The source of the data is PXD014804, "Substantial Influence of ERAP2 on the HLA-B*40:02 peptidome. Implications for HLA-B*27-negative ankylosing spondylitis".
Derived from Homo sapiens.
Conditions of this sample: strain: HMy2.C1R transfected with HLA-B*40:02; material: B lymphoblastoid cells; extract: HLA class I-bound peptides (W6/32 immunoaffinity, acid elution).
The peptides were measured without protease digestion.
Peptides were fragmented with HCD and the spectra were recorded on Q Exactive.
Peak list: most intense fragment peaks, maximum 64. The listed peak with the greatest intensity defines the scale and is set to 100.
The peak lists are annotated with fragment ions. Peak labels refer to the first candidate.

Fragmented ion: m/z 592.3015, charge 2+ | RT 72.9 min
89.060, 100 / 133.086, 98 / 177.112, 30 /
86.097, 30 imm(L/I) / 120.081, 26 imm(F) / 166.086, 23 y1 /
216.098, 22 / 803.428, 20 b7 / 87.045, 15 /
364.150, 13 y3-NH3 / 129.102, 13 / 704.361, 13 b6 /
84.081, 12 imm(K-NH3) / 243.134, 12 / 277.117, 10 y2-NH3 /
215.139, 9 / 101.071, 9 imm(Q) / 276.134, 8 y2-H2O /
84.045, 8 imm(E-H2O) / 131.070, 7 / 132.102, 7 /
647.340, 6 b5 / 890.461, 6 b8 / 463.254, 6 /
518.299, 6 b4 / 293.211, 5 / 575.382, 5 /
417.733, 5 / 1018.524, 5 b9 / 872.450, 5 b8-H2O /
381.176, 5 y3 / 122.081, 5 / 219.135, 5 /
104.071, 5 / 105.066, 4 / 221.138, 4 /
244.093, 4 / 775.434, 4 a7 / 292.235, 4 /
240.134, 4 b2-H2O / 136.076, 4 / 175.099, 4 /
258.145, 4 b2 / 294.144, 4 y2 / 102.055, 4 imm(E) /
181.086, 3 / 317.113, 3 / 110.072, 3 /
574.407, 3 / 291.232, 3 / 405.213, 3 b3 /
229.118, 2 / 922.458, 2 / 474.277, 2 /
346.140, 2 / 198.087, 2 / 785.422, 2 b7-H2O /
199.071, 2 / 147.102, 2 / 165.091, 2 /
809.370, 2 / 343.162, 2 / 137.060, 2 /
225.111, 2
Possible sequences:
  KEFIEGVSQF | high, 99%
Intensity explained: 36% | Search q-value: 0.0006 | Protein: Calcineurin subunit B type 1 (PPP3R1, P63098) | Observed mass: 1182.588 Da | Stretches of unproven order: K1-E2